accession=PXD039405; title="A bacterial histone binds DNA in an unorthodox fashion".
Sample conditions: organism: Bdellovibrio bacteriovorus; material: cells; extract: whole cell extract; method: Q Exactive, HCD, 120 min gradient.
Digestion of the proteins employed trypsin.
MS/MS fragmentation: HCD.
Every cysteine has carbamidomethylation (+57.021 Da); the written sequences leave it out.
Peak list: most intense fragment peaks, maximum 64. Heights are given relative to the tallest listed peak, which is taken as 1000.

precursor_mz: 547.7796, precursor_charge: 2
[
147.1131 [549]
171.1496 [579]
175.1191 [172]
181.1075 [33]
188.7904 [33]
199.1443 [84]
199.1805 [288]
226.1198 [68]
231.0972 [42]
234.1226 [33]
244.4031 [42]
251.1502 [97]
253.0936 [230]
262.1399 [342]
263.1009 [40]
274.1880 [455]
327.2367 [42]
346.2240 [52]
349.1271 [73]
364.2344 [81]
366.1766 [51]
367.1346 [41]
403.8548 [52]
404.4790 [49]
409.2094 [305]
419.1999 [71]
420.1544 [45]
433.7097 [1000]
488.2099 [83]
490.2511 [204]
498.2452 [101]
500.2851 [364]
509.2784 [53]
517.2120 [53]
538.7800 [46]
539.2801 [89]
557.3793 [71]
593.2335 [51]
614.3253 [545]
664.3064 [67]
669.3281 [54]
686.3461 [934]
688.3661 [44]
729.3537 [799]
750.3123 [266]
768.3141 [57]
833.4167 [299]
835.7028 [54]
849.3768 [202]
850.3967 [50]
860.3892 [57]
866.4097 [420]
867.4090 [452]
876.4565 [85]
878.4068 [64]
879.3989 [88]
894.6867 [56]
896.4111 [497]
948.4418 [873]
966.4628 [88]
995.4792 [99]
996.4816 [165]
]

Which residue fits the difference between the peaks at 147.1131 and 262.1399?
A gap of 115.0268 fits aspartate (D), residue mass 115.0269.

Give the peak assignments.
147.1131 y1+ | 171.1496 a2+ | 199.1443 b2+ | 262.1399 y2+ | 409.2094 y3+ | 488.2099 int(SRED) | 498.2452 y8++ | 686.3461 b6+ | 833.4167 b7+ | 878.4068 y7-H2O+ | 896.4111 y7+ | 948.4418 b8+ | 995.4792 y8+

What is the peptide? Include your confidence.
VVSREDFDK
Estimated confidence: 98%
Probable second peptide in the scan: ILHDNPEVR (2+, m/z 546.80): 175.1191 y1+ | 274.1880 y2+ | 364.2344 b3+ | 500.2851 y4+ | 614.3253 y5+ | 729.3537 y6+ | 866.4097 y7+